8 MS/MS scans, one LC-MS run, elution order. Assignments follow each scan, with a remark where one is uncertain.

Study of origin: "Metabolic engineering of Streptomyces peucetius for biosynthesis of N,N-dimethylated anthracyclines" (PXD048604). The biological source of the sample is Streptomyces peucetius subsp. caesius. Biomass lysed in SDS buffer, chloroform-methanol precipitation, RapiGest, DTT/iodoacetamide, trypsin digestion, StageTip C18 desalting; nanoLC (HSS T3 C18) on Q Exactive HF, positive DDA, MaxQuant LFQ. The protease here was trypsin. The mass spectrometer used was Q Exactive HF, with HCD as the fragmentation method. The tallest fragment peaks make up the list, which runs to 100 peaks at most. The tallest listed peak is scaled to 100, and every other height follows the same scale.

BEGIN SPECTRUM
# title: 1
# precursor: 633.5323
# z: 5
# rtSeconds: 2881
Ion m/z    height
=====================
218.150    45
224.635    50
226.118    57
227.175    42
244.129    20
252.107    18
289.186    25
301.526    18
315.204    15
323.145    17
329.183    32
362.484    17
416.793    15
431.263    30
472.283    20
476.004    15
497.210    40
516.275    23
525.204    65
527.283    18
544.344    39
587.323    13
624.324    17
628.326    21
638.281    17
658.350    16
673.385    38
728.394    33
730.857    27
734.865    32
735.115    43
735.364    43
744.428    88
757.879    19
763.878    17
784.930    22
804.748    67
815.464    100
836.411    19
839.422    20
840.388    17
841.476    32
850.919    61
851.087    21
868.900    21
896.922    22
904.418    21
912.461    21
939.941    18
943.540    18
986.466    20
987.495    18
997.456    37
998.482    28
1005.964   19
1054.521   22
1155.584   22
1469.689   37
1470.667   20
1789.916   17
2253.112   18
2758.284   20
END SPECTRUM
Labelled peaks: y2 218.150, b2 227.175, y3 289.186, internal ANH 323.145, y5 431.263, y10²⁺ 472.283, y6 544.344, y7 673.385, y8 744.428, y24³⁺ 804.748, y9 815.464, y10 943.540
Call: ILSDANHPLVQRVDTMDGAADKAAELAAAAK picked at isotope +1
P(correct): 85%
Lower-ranked matches: other 15%

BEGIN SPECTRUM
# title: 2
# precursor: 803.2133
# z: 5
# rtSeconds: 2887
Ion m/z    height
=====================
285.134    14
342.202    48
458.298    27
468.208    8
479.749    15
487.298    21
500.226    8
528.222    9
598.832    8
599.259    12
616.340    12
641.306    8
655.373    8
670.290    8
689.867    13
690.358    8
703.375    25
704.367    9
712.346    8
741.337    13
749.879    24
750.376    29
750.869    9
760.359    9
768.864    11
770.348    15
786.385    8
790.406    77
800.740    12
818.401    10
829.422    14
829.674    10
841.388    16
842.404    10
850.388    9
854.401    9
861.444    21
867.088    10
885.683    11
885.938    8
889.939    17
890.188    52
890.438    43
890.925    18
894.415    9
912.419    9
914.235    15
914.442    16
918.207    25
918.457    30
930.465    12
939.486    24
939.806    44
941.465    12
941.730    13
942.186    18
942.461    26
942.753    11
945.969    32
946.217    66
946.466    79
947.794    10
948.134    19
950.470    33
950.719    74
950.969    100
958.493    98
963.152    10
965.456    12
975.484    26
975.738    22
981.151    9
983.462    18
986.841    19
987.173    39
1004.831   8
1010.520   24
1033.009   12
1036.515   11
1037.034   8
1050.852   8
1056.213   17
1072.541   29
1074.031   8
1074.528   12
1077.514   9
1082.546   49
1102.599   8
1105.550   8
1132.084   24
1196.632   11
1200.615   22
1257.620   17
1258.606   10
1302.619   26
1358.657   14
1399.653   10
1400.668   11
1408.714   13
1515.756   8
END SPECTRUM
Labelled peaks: b3 342.202, y9²⁺ 479.749, y4 487.298, y5 616.340, y6 703.375, y7 790.406, y22³⁺ 800.740, y8 861.444, y26³⁺ 939.486, y9-NH3 941.465, y9-NH3 isotope 942.461, y9 958.493, y27³⁺ 963.152, y28³⁺ 986.841, y28³⁺ isotope 987.173, y29³⁺ 1010.520, y19²⁺ 1033.009, b30³⁺ 1050.852, y30³⁺ 1056.213, y10 1072.541, y20-NH3²⁺ 1074.031, b31³⁺ 1074.528, y20²⁺ 1082.546, y21²⁺ 1132.084, y11 1200.615, y12 1257.620, y13 1358.657, y26²⁺ 1408.714
Call: LVELGADFHAAAPFTAHVVADRNLHTGQNPASSEQLAR picked at isotope +1
P(correct): 99%
Lower-ranked matches: none

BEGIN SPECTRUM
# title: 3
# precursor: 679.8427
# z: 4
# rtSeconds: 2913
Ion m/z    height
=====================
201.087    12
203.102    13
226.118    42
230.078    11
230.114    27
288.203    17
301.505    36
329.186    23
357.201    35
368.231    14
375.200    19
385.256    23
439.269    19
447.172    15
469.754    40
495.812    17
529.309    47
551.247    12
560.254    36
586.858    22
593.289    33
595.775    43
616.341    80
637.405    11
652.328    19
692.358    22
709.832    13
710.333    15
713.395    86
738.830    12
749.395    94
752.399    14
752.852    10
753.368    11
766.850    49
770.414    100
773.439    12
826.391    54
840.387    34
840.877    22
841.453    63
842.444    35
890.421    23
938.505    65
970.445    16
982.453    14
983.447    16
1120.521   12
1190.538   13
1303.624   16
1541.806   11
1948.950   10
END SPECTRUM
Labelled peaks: b2 203.102, internal PAG 226.118, internal N(+0.98)GG 230.078, y2 288.203, y7²⁺ 357.201, y3-NH3 368.231, y3 385.256, b4 447.172, y10²⁺ 469.754, y5 529.309, b10-H2O²⁺ 551.247, b5 560.254, b11²⁺ 595.775, y6 616.341, b13²⁺ 709.832, b13²⁺ isotope 710.333, y7 713.395, y8-H2O 752.399, b15²⁺ 766.850, y8 770.414, b16²⁺ 840.387, y9 841.453, y10 938.505, b9 982.453, b11 1190.538, b12 1303.624
Call: TTDEIDHAVHALN(+0.98)GGFVPAGPSGSPLR
P(correct): 98%
Lower-ranked matches: none

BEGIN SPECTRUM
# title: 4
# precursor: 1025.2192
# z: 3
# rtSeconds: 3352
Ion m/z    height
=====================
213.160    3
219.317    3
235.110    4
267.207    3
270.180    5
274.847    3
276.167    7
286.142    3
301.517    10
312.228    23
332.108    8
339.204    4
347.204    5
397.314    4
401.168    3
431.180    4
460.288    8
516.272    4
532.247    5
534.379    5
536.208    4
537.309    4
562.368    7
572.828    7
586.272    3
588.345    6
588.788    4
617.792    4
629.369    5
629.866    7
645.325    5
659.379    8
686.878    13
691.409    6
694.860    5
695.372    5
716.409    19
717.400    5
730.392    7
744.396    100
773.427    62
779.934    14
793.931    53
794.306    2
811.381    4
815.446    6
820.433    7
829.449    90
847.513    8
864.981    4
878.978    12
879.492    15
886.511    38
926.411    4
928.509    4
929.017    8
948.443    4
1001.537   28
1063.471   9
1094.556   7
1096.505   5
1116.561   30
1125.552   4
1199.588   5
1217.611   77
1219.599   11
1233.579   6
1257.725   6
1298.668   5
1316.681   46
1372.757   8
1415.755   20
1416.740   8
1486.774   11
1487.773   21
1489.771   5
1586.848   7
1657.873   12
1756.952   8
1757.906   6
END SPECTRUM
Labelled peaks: internal VL 213.160, internal VAV 270.180, y2 276.167, internal DVA 286.142, b3 312.228, internal TDD 332.108, y3 347.204, internal DDVA 401.168, internal VTDD 431.180, y4 460.288, a5 534.379, b9²⁺ 537.309, b5 562.368, b10²⁺ 572.828, y5 588.345, b11²⁺ 629.369, b11²⁺ isotope 629.866, y6 659.379, b12²⁺ 686.878, b6 691.409, y7 716.409, b13²⁺ 744.396, y8 773.427, b14²⁺ 793.931, b15²⁺ 829.449, b7 847.513, b16²⁺ 878.978, y9 886.511, b17²⁺ 928.509, b17²⁺ isotope 929.017, y10 1001.537, y11 1116.561, y12-H2O 1199.588, y12 1217.611, b11 1257.725, y13-H2O 1298.668, y13 1316.681, b12 1372.757, y14 1415.755, y15 1486.774, b13 1487.773, b14 1586.848, b15 1657.873, b16 1756.952
Call: VVLLHERPEAIDDVAVVTDDIGGAQLATR picked at isotope +1
P(correct): 99%
Lower-ranked matches: none

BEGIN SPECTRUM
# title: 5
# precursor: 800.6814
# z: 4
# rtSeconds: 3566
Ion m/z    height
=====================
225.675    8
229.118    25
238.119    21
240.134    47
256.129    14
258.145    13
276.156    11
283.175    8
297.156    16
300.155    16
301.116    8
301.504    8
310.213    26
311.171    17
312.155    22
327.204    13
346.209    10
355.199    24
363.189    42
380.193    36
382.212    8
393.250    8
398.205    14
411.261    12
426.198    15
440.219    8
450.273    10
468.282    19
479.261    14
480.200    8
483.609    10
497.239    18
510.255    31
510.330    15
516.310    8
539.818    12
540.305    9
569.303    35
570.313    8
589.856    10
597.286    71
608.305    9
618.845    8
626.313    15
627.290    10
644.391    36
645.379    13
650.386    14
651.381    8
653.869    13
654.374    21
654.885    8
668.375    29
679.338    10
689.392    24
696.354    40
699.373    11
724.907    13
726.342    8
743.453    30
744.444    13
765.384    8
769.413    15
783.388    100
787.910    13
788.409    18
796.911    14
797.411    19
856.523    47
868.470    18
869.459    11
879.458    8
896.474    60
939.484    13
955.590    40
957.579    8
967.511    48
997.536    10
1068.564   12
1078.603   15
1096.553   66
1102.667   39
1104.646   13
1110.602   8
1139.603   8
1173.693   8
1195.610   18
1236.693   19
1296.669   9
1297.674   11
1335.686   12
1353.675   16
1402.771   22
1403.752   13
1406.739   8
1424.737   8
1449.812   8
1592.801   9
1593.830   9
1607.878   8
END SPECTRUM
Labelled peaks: internal VE 229.118, b3-H2O 238.119, internal AAP 240.134, b3 256.129, y2-H2O 258.145, y2 276.156, internal PAAG 297.156, internal AVE 300.155, internal PVI 310.213, internal AAPA 311.171, a4 327.204, b4 355.199, y3 363.189, internal PAAGT 398.205, internal TPVI 411.261, y8-NH3²⁺ 440.219, b5-H2O 450.273, b5 468.282, y4 510.255, internal PVITV 510.330, y5 597.286, b13²⁺ 618.845, b7-H2O 650.386, b14²⁺ 668.375, y6-NH3 679.338, y6 696.354, y7-H2O 765.384, y7 783.388, y16-H2O²⁺ 787.910, y16-NH3²⁺ 788.409, y16²⁺ 796.911, y16²⁺ isotope 797.411, y8-NH3 879.458, y8 896.474, y9 967.511, y10 1096.553, y11 1195.610, b13 1236.693, y12 1296.669, y12 isotope 1297.674, y13-H2O 1335.686, y13 1353.675, y14-H2O 1406.739, y14 1424.737, y16 1592.801
Call: GTPVITVKPNSAAVEAAPAAGTVEALSVSFSEK picked at isotope +1
P(correct): 99%
Lower-ranked matches: none

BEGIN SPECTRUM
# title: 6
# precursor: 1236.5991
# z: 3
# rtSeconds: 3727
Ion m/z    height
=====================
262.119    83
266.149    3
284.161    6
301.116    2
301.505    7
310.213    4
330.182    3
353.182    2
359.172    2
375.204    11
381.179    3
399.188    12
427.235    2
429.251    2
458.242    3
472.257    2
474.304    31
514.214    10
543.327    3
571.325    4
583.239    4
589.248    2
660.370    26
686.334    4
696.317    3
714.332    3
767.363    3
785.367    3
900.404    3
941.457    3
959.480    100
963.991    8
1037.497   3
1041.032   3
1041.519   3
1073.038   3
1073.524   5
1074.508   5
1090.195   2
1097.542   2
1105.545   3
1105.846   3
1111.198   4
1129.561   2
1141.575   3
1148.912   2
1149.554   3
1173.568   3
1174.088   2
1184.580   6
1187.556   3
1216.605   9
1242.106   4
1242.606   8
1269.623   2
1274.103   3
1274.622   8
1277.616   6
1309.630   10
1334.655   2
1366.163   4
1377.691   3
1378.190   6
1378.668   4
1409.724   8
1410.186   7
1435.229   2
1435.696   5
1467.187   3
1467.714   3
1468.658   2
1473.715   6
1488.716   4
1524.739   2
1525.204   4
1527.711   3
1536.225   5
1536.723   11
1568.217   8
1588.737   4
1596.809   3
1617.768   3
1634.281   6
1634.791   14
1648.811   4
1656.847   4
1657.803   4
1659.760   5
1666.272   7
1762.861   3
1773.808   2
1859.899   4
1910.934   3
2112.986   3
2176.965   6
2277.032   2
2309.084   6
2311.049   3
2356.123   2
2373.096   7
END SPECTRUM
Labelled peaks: b2 262.119, internal PAP 266.149, internal PVS 284.161, internal LPV 310.213, b3 375.204, internal PVSD 399.188, b4 472.257, y4 474.304, internal PVSDD 514.214, a5 543.327, b5 571.325, y6 660.370, y9-H2O 941.457, y9 959.480, y19²⁺ 963.991, y20²⁺ 1037.497, y21-CH4SO²⁺ 1041.032, y21²⁺ 1073.038, y10 1074.508, y33³⁺ 1111.198, y22²⁺ 1129.561, b11-H2O 1141.575, b23-NH3²⁺ 1149.554, y24²⁺ 1216.605, y25-CH4SO²⁺ 1242.106, y25-CH4SO²⁺ isotope 1242.606, y25²⁺ 1274.103, y26²⁺ 1309.630, y27²⁺ 1366.163, y29²⁺ 1467.187, y14 1488.716, y30²⁺ 1524.739, y31-CH4SO²⁺ 1536.225, y31-CH4SO²⁺ isotope 1536.723, y31²⁺ 1568.217, y32²⁺ 1617.768, y16 1656.847, y33-NH3²⁺ 1657.803, y33²⁺ 1666.272
Call: FNLPVSDDSLADSSLAM(+15.99)GGRPAPFGLDPSDADTVVR picked at isotope +2
P(correct): 99%
Lower-ranked matches: none

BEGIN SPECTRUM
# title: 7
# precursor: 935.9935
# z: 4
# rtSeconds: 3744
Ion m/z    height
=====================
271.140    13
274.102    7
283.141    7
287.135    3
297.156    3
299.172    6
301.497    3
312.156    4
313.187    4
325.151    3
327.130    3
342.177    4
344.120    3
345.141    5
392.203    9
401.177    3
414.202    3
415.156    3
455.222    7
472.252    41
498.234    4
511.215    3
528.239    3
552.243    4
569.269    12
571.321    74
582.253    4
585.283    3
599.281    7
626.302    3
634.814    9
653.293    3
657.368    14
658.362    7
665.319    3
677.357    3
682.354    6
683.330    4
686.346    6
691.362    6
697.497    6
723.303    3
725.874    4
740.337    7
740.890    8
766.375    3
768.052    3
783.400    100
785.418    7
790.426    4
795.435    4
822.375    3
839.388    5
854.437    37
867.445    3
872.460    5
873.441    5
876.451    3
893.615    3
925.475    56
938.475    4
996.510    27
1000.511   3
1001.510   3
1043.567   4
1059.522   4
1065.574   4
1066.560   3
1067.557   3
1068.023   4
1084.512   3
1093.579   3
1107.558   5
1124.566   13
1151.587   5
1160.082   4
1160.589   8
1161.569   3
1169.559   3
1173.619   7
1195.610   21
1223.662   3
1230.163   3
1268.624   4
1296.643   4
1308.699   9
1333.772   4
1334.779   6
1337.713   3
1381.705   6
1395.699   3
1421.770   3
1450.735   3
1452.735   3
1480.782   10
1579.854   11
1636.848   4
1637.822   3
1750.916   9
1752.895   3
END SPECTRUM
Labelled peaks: internal VGN 271.140, internal NPA 283.141, y2-NH3 287.135, b3 299.172, internal PDV 312.156, internal IAQ 313.187, internal AQAA 342.177, internal NDN 344.120, y7²⁺ 392.203, internal ANTN 401.177, b4 414.202, internal NDNA 415.156, y4-NH3 455.222, y4 472.252, internal PANTN 498.234, b5-NH3 511.215, b5 528.239, internal PANTNA 569.269, y5 571.321, b6-NH3 582.253, b11²⁺ 585.283, b6 599.281, b12-NH3²⁺ 626.302, b12²⁺ 634.814, b7-NH3 653.293, b13-H2O²⁺ 682.354, y6 686.346, b13²⁺ 691.362, b14²⁺ 740.890, y7-NH3 766.375, y7 783.400, b15²⁺ 790.426, y8 854.437, b17-NH3²⁺ 867.445, y9 925.475, y19-NH3²⁺ 938.475, y10 996.510, b21²⁺ 1067.557, y11-NH3 1107.558, y11 1124.566, b23-NH3²⁺ 1151.587, b23²⁺ 1160.082, b23²⁺ isotope 1160.589, b11 1169.559, y12 1195.610, y36³⁺ 1223.662, b12 1268.624, y13 1308.699, b13 1381.705, y14 1421.770, b14 1480.782, b15 1579.854, b16 1636.848, b17 1750.916
Call: AINDNAADDIRVLVVGNPANTNALIAQAAAPDVPAER picked at isotope +1
P(correct): 95%
Lower-ranked matches: none

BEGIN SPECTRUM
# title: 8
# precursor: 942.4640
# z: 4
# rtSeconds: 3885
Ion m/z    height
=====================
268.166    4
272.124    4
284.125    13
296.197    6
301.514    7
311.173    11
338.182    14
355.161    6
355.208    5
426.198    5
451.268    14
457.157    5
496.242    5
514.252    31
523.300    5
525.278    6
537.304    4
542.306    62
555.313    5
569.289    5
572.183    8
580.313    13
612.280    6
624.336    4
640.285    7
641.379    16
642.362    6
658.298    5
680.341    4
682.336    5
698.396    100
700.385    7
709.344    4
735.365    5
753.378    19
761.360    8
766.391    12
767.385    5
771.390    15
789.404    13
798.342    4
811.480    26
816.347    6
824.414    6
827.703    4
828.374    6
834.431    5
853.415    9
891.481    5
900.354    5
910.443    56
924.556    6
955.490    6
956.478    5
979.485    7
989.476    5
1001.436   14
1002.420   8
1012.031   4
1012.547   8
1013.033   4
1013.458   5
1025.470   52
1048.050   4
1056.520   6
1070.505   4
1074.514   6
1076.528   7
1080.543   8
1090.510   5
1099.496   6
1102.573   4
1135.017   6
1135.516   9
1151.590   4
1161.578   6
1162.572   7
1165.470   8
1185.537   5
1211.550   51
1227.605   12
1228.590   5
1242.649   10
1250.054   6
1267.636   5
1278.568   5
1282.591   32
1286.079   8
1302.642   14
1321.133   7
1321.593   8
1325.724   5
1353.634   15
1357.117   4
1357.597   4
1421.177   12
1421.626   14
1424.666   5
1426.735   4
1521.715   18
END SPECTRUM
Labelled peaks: y3-NH3 338.182, y3 355.208, y5 523.300, y15²⁺ 834.431, b9 900.354, y18²⁺ 1012.031, b10 1013.458, y12 1325.724
Call: TGAPDDEDVLYGPLN(+0.98)NANQLDQVTGFIDRLPAHAK picked at isotope +1
P(correct): 15%
Lower-ranked matches: TGAPDDEDVLYGPLNN(+0.98)ANQLDQVTGFIDRLPAHAK picked at isotope +1 15%; TGAPDDEDVLYGPLNNAN(+0.98)QLDQVTGFIDRLPAHAK picked at isotope +1 10%; TGAPDDEDVLYGPLNNANQLDQ(+0.98)VTGFIDRLPAHAK picked at isotope +1 5%; other 55%